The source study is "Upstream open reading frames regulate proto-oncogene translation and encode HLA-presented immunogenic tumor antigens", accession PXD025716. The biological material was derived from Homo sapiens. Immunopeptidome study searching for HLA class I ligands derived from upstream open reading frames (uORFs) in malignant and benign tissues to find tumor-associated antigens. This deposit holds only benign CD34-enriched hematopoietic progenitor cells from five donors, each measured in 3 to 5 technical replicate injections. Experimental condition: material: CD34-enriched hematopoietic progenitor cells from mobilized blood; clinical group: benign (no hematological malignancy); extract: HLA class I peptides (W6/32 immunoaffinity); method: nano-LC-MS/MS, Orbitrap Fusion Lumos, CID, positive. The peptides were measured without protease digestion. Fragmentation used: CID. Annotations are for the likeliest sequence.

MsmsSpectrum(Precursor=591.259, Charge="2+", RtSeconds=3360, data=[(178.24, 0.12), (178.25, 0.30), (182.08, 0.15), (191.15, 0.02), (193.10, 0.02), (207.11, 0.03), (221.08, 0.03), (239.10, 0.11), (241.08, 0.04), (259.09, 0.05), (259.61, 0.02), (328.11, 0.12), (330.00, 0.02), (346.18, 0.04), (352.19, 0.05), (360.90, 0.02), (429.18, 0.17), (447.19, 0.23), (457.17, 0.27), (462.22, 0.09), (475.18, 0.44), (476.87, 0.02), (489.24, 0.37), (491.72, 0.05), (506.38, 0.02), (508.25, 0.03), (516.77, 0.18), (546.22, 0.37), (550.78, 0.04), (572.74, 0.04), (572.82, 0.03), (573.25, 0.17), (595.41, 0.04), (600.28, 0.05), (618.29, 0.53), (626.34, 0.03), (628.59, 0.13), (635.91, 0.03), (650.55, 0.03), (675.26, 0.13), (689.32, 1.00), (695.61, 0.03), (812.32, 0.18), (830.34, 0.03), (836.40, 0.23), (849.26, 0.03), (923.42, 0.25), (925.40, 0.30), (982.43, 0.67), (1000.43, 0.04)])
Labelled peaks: 182.08 y1; 239.10 y2; 352.19 y3; 489.24 y4; 618.29 y5; 689.32 y6; 836.40 y7; 923.42 y8; 462.22 y8++; 259.09 b2; 830.34 b7; 1000.43 b9; 600.28 y5-H2O; 241.08 b2-H2O; 328.11 b3-H2O; 475.18 b4-H2O; 546.22 b5-H2O; 675.26 b6-H2O; 812.32 b7-H2O; 925.40 b8-H2O; 982.43 b9-H2O; 491.72 b9-H2O++
Proposed peptide: EESFAEHLGY - very strong, 99%
Monoisotopic mass: 1180.5037 Da; Bond coverage: 8 of 9; Protein: SWI/SNF-related matrix-associated actin-dependent regulator of chromatin subfamily A member 2 (SMARCA2, P51531); Residues: 1026-1035; Measured neutral mass: 1180.503 Da; Stretches of unproven order: none